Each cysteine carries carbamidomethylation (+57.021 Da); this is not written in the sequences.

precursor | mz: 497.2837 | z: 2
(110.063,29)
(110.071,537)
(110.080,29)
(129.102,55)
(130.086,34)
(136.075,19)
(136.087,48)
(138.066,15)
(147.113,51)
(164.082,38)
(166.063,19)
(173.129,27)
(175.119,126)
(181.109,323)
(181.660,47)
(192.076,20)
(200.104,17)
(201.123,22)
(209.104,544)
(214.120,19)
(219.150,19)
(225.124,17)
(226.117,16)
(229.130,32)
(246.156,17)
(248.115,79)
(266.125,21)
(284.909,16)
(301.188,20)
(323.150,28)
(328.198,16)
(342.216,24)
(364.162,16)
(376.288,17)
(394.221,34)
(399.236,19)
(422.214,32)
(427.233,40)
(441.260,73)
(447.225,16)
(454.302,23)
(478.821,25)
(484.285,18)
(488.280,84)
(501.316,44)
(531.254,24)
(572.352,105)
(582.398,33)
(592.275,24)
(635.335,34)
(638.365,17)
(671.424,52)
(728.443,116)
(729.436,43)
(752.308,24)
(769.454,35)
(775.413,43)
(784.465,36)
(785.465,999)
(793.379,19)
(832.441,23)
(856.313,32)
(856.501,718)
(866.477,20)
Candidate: HAGGVAAAIAR
Posterior probability: 0.99
PTMs: none | Chemical formula: C42H72N16O12 | Theoretical neutral mass: 992.5516 Da | Mass error: +1.3 ppm | Explained intensity: 77% | Cleavages seen: 8 of 10 | From protein: Uncharacterized protein Rv1899c (Rv1899c, P9WK29) | Position in protein: 217-227 | Measured neutral mass: 992.553 Da
Assigned peaks: 110.071 is imm H; 175.119 is y1; 181.109 is a2; 209.104 is b2; 214.120 is int. GGV; 229.130 is y2-NH3; 246.156 is y2; 248.115 is b3-H2O; 266.125 is b3; 323.150 is b4; 342.216 is y3-NH3; 394.221 is a5; 422.214 is b5; 484.285 is y5-NH3; 488.280 is precursor-H2O++; 501.316 is y5; 572.352 is y6; 671.424 is y7; 728.443 is y8; 785.465 is y9; 856.501 is y10

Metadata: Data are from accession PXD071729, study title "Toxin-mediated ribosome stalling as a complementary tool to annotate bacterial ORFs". Species: Mycobacterium tuberculosis H37Rv. Cultures induced with anhydrotetracycline 36 h, labelled with azidohomoalanine 12 h; newly synthesized proteins captured on alkyne click-chemistry resin, on-column trypsin digestion; label-free LC-MS/MS on Orbitrap Eclipse. Cleaved with trypsin. Recorded on Orbitrap Eclipse.